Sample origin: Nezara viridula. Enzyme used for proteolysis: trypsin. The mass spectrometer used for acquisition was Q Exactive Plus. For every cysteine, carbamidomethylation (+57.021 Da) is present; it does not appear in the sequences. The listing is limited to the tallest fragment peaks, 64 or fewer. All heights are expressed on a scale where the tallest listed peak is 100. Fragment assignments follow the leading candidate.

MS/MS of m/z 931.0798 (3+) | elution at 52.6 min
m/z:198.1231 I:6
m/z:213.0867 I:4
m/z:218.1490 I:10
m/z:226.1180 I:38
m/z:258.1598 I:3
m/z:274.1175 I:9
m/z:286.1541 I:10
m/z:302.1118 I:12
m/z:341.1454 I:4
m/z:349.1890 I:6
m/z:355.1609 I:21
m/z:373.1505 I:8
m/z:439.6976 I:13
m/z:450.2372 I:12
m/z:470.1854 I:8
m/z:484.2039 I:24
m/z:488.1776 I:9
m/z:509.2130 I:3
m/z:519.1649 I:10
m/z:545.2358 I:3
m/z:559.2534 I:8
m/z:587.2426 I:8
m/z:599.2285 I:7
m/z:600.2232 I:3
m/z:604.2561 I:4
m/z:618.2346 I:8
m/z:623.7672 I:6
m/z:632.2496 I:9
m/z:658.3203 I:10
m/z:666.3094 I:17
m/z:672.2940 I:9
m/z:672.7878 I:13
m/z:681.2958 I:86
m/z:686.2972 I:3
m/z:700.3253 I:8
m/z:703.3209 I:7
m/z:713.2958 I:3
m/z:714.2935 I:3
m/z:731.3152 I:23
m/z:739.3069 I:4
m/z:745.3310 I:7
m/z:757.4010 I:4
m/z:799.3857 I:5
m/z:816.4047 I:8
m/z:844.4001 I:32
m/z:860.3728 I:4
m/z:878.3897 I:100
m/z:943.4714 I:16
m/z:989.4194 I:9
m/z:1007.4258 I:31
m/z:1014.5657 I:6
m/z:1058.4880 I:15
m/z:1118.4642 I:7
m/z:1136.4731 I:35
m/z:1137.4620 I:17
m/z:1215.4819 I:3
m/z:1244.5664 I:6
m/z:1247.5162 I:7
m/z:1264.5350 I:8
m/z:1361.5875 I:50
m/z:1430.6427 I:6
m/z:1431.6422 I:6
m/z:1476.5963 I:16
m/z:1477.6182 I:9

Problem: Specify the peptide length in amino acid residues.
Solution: Residues: 24.

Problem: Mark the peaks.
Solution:
- 218.1490: y2
- 349.1890: y3
- 450.2372: y4
- 666.3094: y6
- 878.3897: y8
- 439.6976: y8^2
- 1007.4258: y9
- 1136.4731: y10
- 1264.5350: y11
- 1361.5875: y12
- 681.2958: y12^2
- 1476.5963: y13
- 286.1541: b2
- 618.2346: b5
- 731.3152: b6
- 844.4001: b7
- 943.4714: b8
- 1058.4880: b9
- 1244.5664: b10
- 1430.6427: b12
- 860.3728: y8-H2O
- 989.4194: y9-H2O
- 1118.4642: y10-H2O
- 1247.5162: y11-NH3
- 623.7672: y11-H2O^2
- 672.2940: y12-H2O^2
- 672.7878: y12-NH3^2
- 600.2232: b5-H2O
- 258.1598: a2
- 703.3209: a6
- 816.4047: a7
- 198.1231: int. PQ-CO
- 213.0867: int. DP
- 226.1180: int. PQ
- 274.1175: int. DW-CO
- 302.1118: int. DW
- 341.1454: int. DPQ
- 355.1609: int. PQE
- 373.1505: int. DWA
- 470.1854: int. DPQE
- 484.2039: int. PQEE
- 488.1776: int. DWAD
- 519.1649: int. WGCD
- 1431.6422: b12 13C

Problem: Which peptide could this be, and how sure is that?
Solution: VWGCDIIVDWADPQEEPDSETMAK
Chance of being right: 0.99